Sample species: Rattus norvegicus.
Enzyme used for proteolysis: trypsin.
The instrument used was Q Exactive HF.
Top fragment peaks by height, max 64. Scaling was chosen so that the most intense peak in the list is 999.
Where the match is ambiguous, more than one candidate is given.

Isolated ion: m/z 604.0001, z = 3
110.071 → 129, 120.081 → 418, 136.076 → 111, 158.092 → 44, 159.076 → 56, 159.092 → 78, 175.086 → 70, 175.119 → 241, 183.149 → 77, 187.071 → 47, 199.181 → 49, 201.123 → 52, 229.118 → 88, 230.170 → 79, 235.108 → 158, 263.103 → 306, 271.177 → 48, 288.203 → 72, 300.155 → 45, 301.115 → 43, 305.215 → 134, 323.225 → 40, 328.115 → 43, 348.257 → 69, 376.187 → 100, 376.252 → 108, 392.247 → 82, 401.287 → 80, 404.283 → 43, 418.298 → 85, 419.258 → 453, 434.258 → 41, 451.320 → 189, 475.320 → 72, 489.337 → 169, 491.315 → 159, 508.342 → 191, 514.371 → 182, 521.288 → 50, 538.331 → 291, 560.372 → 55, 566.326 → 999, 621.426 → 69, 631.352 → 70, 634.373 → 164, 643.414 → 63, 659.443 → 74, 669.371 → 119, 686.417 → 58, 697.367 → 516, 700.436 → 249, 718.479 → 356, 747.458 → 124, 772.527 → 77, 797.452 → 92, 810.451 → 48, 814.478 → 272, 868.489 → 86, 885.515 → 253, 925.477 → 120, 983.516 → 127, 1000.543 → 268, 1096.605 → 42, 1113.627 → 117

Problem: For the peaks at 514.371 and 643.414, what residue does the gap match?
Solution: The spacing comes out at 129.043. That corresponds to glutamate (E), residue mass 129.043.

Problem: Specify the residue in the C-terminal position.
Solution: Arginine, R.

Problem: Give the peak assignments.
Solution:
y1: 175.12
y2: 288.20
y3: 401.29
y4: 514.37
y5: 643.41
y6: 700.44
y7: 814.48
y8: 885.52
y9: 1000.54
y10: 1113.63
b1: 419.26
b2: 566.33
b3: 697.37
b4: 810.45
b5: 925.48
y1-NH3: 158.09
y2-NH3: 271.18
y7-NH3: 797.45
y8-NH3: 868.49
y8-H2O 2+: 434.26
y9-NH3: 983.52
y10-NH3: 1096.61
a2: 538.33
a3: 669.37
int. DA-CO: 159.08
int. DA: 187.07
int. LD-CO: 201.12
int. LD: 229.12
int. LDA: 300.16
int. DAN: 301.12
Imm-F: 120.08
tag ion: 305.22

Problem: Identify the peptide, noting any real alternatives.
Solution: (tmtpro)-NFMLDANGELLIR
Certainty: confident
Next best: none

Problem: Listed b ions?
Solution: b1, b2, b3, b4 and b5.

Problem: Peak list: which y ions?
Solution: y1, y2, y3, y4, y5, y6, y7, y8, y9 and y10.

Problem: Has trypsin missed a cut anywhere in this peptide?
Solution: No missed sites.

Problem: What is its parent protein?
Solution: Contactin-1 (Cntn1, Q63198), residues 561 to 573.